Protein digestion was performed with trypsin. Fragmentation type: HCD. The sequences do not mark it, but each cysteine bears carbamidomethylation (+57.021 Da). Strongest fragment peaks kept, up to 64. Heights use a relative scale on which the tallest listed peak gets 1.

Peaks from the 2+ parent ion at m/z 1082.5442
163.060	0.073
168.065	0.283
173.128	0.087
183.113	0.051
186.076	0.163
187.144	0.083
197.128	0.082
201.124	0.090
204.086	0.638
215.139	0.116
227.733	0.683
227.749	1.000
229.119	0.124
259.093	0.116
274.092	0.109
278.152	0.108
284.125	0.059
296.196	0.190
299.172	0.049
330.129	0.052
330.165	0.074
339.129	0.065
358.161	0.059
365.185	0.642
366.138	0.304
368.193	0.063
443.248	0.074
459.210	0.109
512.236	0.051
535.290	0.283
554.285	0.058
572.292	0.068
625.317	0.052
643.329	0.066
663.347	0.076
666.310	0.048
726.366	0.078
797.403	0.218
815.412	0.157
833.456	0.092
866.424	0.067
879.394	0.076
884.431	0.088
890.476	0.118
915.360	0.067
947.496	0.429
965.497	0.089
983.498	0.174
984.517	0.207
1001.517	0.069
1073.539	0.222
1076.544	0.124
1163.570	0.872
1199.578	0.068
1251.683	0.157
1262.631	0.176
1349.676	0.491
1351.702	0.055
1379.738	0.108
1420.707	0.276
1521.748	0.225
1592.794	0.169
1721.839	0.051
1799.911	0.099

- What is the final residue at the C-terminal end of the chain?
  Lysine (K).

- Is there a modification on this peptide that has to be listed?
  No, none.

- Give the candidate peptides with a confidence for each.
  LTVEEATASVSEGGGLQGISMK
P(correct): 0.99

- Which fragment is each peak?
  y2 (278.152); y3 (365.185); y5 (535.290); y6 (663.347); y8 (833.456); y9 (890.476); y10 (947.496); y11 (1076.544); y12 (1163.570); y13 (1262.631); y14 (1349.676); y15 (1420.707); y16 (1521.748); y17 (1592.794); y18 (1721.839); b2 (215.139); b4 (443.248); b5 (572.292); b6 (643.329); b8 (815.412); b10 (1001.517); b19 (1799.911); b2-H2O (197.128); b3-H2O (296.196); b5-H2O (554.285); b6-H2O (625.317); b7-H2O (726.366); b8-H2O (797.403); b9-H2O (884.431); b10-H2O (983.498); b12-H2O (1199.578); a2 (187.144); precursor-H2O++ (1073.539); TV-CO internal (173.128); TV-H2O internal (183.113); TV internal (201.124); VE internal (229.119); EE internal (259.093); GLQ internal (299.172); EEA internal (330.129); TVE internal (330.165); VEE internal (358.161); TVEE internal (459.210)

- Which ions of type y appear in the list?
  y2, y3, y5, y6, y8, y9, y10, y11, y12, y13, y14, y15, y16, y17 and y18.